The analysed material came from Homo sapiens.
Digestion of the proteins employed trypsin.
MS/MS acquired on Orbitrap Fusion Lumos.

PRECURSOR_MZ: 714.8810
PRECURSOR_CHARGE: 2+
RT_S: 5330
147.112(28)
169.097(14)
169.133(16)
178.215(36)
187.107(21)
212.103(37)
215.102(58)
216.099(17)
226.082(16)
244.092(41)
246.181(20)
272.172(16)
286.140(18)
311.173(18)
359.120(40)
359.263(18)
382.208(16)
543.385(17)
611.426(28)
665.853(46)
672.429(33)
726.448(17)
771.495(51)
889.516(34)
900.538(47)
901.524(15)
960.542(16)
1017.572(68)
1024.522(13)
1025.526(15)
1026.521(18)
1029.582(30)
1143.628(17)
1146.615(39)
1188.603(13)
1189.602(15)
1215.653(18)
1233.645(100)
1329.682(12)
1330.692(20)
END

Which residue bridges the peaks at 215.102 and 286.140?
That is a gap of 71.038, so it matches alanine (A) (residue mass 71.037).

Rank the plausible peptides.
VDANEEVEALIVK
Assignment confidence: near certain
Other contenders: none

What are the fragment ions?
y1 = 147.11 | a2 = 187.11 | b2 = 215.10 | y2 = 246.18 | b3 = 286.14 | y3 = 359.26 | y5 = 543.39 | y6 = 672.43 | y7 = 771.50 | y8 = 900.54 | y9 = 1029.58 | y10 = 1143.63 | y12 = 1329.68 | y12 iso1 = 1330.69

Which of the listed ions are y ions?
y1, y2, y3, y5, y6, y7, y8, y9, y10 and y12.

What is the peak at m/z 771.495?
Peak at m/z 771.495, assigned y7: the last 7 residues (VEALIVK), charge 1+.